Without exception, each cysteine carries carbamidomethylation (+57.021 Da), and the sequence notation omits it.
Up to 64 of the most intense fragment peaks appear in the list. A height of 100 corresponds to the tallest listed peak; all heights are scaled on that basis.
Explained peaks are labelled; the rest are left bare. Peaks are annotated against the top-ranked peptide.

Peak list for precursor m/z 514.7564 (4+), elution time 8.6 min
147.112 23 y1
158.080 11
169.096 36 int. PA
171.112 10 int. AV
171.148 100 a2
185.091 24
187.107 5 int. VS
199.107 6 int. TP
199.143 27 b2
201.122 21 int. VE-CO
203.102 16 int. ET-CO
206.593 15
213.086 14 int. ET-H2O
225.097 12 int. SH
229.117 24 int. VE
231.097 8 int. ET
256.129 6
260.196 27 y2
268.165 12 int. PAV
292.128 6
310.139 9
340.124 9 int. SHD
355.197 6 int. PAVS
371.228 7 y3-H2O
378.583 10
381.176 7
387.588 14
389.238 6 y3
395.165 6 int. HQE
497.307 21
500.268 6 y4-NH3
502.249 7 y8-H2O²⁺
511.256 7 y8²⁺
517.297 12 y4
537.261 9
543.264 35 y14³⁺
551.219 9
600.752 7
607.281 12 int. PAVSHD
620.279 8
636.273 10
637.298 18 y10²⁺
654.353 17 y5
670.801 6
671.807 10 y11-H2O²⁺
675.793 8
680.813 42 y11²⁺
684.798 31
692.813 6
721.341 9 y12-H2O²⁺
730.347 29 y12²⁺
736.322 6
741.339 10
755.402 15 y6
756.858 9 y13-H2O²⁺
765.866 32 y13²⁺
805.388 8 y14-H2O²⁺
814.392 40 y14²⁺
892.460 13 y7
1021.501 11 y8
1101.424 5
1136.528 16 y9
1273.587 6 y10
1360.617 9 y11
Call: VVETPAVSHDEHTHQEIK (99%)
Modifications: none
Formula: C88H138N26O31
Monoisotopic mass: 2055.0021 Da
Precursor error: -2.7 ppm
Cleavages seen: 15 of 17
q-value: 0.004
Measured neutral mass: 2054.996 Da
Specificity: one end was not made by the enzyme

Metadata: Species of origin: Mus musculus. Protein digestion was performed with trypsin. Run on Q Exactive, fragmented with HCD.